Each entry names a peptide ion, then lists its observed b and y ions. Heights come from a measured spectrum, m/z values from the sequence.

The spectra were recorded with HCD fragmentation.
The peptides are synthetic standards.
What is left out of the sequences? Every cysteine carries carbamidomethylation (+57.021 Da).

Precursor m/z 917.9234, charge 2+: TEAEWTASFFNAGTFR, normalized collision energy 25
175.119 9 y1
231.098 25 b2
302.135 22 b3
322.187 5 y2
423.235 3 y3
431.177 48 b4
480.257 25 y4
551.294 12 y5
617.257 32 b5
665.337 31 y6
702.838 13 y12(2+)
718.304 15 b6
789.341 12 b7
802.878 4 y14(2+)
812.405 57 y7
959.473 47 y8
1046.505 100 y9
1117.542 90 y10
1218.590 100 y11
1355.590 3 b12
1404.670 35 y12
1533.712 5 y13

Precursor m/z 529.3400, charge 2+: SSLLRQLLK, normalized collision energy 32
147.113 88 y1
175.071 14 b2
260.197 38 y2
288.155 8 b3
343.203 16 b6(2+)
373.281 5 y3
399.745 16 b7(2+)
401.239 2 b4
442.308 21 y7(2+)
456.287 3 b8(2+)
485.824 19 y8(2+)
501.340 3 y4
557.341 11 b5
657.441 16 y5
685.399 43 b6
798.483 100 b7
911.567 93 b8
970.641 2 y8

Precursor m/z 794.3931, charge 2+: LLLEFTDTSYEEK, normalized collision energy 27
147.113 3 y1
227.175 100 b2
276.155 6 y2
340.259 24 b3
405.198 6 y3
469.302 14 b4
560.246 4 y9(2+)
568.261 6 y4
616.370 3 b5
655.293 8 y5
681.309 8 y11(2+)
717.418 1 b6
737.851 2 y12(2+)
756.341 13 y6
871.368 19 y7
972.416 42 y8
1119.484 62 y9
1248.527 46 y10
1361.611 42 y11
1474.695 2 y12

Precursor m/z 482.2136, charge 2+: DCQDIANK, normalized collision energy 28
147.113 26 y1
261.156 27 y2
276.065 65 b2
332.193 48 y3
404.123 8 b3
424.700 27 y7(2+)
445.277 23 y4
519.150 28 b4
560.304 59 y5
632.234 11 b5
688.362 100 y6

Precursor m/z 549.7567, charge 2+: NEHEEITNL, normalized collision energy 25
132.102 25 y1
246.145 51 y2
347.193 21 y3
376.664 6 b6(2+)
381.152 9 b3
427.188 17 b7(2+)
484.209 11 b8(2+)
510.194 10 b4
639.237 57 b5
752.321 100 b6
853.369 57 b7
967.412 38 b8

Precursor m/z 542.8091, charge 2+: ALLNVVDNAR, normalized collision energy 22
175.119 2 y1
185.128 43 b2
246.156 2 y2
298.213 22 b3
360.199 6 y3
394.206 3 y7(2+)
412.255 14 b4
450.749 54 y8(2+)
475.226 29 y4
507.291 5 y9(2+)
511.324 27 b5
574.294 100 y5
610.392 5 b6
673.363 27 y6
725.419 1 b7
787.406 52 y7
900.490 24 y8

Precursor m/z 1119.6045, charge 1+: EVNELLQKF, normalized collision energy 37
166.086 2 y1
229.118 26 b2
294.181 42 y2
343.161 81 b3
422.240 6 y3
472.204 100 b4
535.324 7 y4
585.288 19 b5
648.408 4 y5

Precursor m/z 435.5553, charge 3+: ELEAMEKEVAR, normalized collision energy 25
175.119 22 y1
243.134 21 b2
246.156 9 y2
301.685 9 y5(2+)
345.224 16 y3
366.206 12 y6(2+)
431.726 47 y7(2+)
467.245 100 y8(2+)
474.267 18 y4
531.766 75 y9(2+)
588.308 23 y10(2+)
602.362 14 y5
731.405 16 y6

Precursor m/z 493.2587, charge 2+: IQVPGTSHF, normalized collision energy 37
166.086 5 y1
242.150 100 b2
303.145 37 y2
323.153 9 y6(2+)
341.218 4 b3
390.177 13 y3
491.225 5 y4
548.246 12 y5
645.299 73 y6
744.367 16 y7

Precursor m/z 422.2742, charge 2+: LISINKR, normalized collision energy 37
175.119 27 y1
227.175 6 b2
265.674 1 y4(2+)
303.214 4 y2
309.190 5 y5(2+)
365.732 2 y6(2+)
417.257 12 y3
530.341 10 y4
617.373 100 y5
730.457 15 y6

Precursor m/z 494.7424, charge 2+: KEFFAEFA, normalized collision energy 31
237.123 75 y2
258.145 6 b2
312.163 2 b5(2+)
405.213 10 b3
552.282 16 b4
623.319 26 b5
752.361 100 b6
899.430 18 b7

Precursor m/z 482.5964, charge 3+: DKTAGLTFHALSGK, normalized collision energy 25
147.113 5 y1
173.092 5 b3(2+)
204.134 4 y2
244.129 25 b2
291.166 8 y3
306.677 12 y6(2+)
345.177 9 b3
380.211 6 y7(2+)
404.250 8 y4
416.214 3 b4
430.735 9 y8(2+)
473.235 2 b5
475.287 21 y5
486.251 9 b9(2+)
487.277 5 y9(2+)
515.788 29 y10(2+)
521.769 5 b10(2+)
551.306 46 y11(2+)
578.311 2 b11(2+)
586.320 4 b6
601.830 100 y12(2+)
612.346 18 y6
621.828 2 b12(2+)
650.338 4 b13(2+)
687.367 4 b7
759.415 10 y7
834.436 3 b8
860.462 13 y8
973.547 1 y9
1030.568 6 y10

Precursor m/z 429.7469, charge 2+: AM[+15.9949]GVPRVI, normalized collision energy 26
132.102 2 y1
219.080 16 b2
242.666 5 y4(2+)
276.101 11 b3
364.200 1 b7(2+)
375.170 6 b4
387.271 1 y3
394.228 9 y7(2+)
484.324 68 y4
583.393 5 y5
640.414 100 y6
787.449 2 y7

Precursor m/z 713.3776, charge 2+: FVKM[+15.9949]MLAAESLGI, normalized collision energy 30
132.102 37 y1
189.123 100 y2
247.144 17 b2
302.207 33 y3
375.239 8 b3
389.239 17 y4
419.222 25 b7(2+)
454.740 23 b8(2+)
519.262 25 b9(2+)
562.778 33 b10(2+)
589.319 6 y6
653.315 25 b5
766.399 29 b6
773.440 12 y8
837.436 54 b7
908.473 31 b8
1037.516 31 b9
1124.548 63 b10
1179.611 13 y11
1237.632 10 b11
1294.653 8 b12